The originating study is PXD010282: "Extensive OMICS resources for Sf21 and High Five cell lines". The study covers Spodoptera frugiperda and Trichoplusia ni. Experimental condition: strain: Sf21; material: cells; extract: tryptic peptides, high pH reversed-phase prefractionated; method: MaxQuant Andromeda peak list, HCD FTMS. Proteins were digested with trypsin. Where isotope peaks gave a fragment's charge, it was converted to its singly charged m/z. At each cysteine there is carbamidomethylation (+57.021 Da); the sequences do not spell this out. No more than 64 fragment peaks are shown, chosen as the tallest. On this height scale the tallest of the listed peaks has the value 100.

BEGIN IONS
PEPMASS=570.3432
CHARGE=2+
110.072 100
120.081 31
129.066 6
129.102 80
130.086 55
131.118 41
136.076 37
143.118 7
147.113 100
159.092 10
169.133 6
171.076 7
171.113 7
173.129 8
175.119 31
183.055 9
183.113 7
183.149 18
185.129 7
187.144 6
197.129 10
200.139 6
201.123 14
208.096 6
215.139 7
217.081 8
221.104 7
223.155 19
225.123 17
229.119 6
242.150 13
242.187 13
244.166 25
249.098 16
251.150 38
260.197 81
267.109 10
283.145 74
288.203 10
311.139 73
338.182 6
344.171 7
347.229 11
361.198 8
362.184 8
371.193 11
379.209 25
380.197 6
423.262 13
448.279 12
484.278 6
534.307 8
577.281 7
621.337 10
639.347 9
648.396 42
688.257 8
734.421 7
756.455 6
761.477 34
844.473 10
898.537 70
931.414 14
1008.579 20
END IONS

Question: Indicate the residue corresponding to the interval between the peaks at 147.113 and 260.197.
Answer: The match is leucine or isoleucine (L/I): gap 113.084, residue mass 113.084.

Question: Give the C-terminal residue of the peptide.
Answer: Lysine [K].

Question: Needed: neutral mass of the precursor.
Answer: It comes to 1138.672 Da, via (m/z − 1.00728) × 2.

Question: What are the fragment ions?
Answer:
y1 +K 147.11
y2 +I 260.20
y3 +S 347.23
y4 +T 448.28
y6 +SL 648.40
y7 +L 761.48
y8 +H 898.54
b2 +LQ 242.15
b3 +H 379.21
y1-H2O 129.10
y1-NH3 130.09
y2-H2O 242.19
y9-H2O 1008.58
b2-NH3 225.12
b3-H2O 361.20
b3-NH3 362.18
LS-CO internal 173.13
LS-H2O internal 183.11
LT-CO internal 187.14
LT-H2O internal 197.13
LS internal 201.12
LT internal 215.14
HL-CO internal 223.16
HL internal 251.15
HLS internal 338.18
immonium H 110.07

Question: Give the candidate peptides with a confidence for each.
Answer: LQHLSLTSIK
Reliability: 0.99

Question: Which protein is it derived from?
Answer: SFRICE_009943 (SFRICE_009943, A0A2H1VFZ5, Spodoptera frugiperda), residues 713 to 722 (other genes whose proteins hold it: 2).

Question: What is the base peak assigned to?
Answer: m/z 147.113 corresponds to y1, i.e. the last residue (K), charge 1+.

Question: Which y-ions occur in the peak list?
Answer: y1, y2, y3, y4, y6, y7 and y8.

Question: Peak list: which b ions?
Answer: b2 and b3.